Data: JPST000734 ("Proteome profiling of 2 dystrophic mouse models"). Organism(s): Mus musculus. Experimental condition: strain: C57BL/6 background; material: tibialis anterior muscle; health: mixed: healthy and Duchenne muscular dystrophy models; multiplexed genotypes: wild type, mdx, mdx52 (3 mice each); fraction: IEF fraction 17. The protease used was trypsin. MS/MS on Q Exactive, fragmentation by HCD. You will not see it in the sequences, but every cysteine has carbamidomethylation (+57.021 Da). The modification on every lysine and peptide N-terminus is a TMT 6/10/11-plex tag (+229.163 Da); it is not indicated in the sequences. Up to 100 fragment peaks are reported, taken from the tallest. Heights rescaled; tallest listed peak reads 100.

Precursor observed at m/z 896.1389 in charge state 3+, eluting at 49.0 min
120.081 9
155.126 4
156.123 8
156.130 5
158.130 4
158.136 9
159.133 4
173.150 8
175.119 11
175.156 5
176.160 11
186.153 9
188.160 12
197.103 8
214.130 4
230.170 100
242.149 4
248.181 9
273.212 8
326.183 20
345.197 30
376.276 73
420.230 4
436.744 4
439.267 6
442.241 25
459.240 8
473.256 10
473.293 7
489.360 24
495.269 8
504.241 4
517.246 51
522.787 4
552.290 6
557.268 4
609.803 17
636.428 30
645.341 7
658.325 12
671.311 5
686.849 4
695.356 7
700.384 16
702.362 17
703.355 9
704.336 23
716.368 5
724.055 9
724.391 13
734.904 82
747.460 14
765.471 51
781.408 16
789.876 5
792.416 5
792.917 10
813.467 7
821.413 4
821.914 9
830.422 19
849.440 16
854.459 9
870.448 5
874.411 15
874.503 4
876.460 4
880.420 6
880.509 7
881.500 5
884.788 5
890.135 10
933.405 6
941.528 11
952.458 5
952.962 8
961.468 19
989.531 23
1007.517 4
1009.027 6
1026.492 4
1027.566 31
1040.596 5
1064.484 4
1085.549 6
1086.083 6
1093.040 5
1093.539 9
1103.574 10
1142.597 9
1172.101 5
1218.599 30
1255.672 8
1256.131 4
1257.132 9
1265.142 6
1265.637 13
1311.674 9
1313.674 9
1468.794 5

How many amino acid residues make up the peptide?
17 amino acid residues.

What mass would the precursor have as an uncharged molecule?
The value is 2685.395 Da, the product of (m/z − 1.00728) and 3.

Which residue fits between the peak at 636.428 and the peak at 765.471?
Between the peaks lies a gap of 129.043, matching glutamate (E), for which the residue mass is 129.043.

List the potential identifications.
DGDKN(+0.98)NDGRIDFDEFLK
Confidence: 99%
Not ruled out: nothing close

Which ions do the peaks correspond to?
230.170,tag ion
734.904,y_10(2+)
376.276,y_1
517.246,b_3
765.471,y_4
1027.566,y_6
1218.599,b_7
345.197,b_1
636.428,y_3
442.241,int(DGRI)
489.360,y_2
989.531,b_5
830.422,b_11(2+)
961.468,b_13(2+)
609.803,b_7(2+)
702.362,int(DKN(+0.98)N)
781.408,y_16(3+)
849.440,y_12(2+)
747.460,y_4-18
724.391,y_14(3+) 13C
890.135,p-18(3+)
1103.574,b_6
821.914,b_11-17(2+)
120.081,imm. F
724.055,y_14(3+)
1142.597,y_7
1255.672,y_8
952.962,b_13-17(2+)
495.269,b_5(2+)
473.293,int(DK)
645.341,int(GDKN(+0.98))
552.290,b_6(2+)
716.368,b_9(2+)
792.416,y_11(2+)
1468.794,y_10
952.458,b_13-18(2+)
874.503,b_4
821.413,b_11-18(2+)
214.130,int(GR)